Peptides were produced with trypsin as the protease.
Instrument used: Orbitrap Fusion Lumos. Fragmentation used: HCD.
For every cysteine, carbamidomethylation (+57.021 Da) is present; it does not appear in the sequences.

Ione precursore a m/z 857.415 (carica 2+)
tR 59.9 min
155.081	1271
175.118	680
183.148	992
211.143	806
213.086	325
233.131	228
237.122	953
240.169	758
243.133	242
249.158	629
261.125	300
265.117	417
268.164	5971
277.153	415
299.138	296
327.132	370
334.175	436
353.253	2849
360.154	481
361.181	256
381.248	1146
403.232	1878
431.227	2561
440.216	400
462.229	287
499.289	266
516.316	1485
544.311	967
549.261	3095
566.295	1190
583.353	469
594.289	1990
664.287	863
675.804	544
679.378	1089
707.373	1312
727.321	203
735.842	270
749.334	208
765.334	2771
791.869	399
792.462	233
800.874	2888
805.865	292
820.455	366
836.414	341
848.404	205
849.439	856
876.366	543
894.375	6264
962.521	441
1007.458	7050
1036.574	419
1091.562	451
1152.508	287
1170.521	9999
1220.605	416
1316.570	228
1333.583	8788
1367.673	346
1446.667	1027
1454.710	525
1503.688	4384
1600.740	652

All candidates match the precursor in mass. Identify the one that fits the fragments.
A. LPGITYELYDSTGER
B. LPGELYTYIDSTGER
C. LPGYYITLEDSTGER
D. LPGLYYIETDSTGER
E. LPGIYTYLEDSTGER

Best fit: D

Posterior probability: 99%
Peaks accounted for: 155.081 [int. PG], 175.118 [y1], 183.148 [a2], 211.143 [b2], 240.169 [a3], 243.133 [int. IE], 249.158 [int. LY-CO], 268.164 [b3], 277.153 [int. LY], 299.138 [int. YY-CO], 327.132 [int. YY], 334.175 [int. GLY], 353.253 [a4], 361.181 [y3], 381.248 [b4], 431.227 [int. PGLY], 440.216 [int. LYY], 462.229 [y4], 516.316 [a5], 544.311 [b5], 549.261 [y5], 594.289 [int. PGLYY], 664.287 [y6], 679.378 [a6], 707.373 [b6], 765.334 [y7], 791.869 [y14-H2O 2+], 792.462 [a7], 800.874 [y14 2+], 820.455 [b7], 848.404 [precursor-H2O 2+], 876.366 [y8-H2O], 894.375 [y8], 1007.458 [y9], 1152.508 [y10-H2O], 1170.521 [y10], 1333.583 [y11], 1446.667 [y12], 1503.688 [y13], 1600.740 [y14]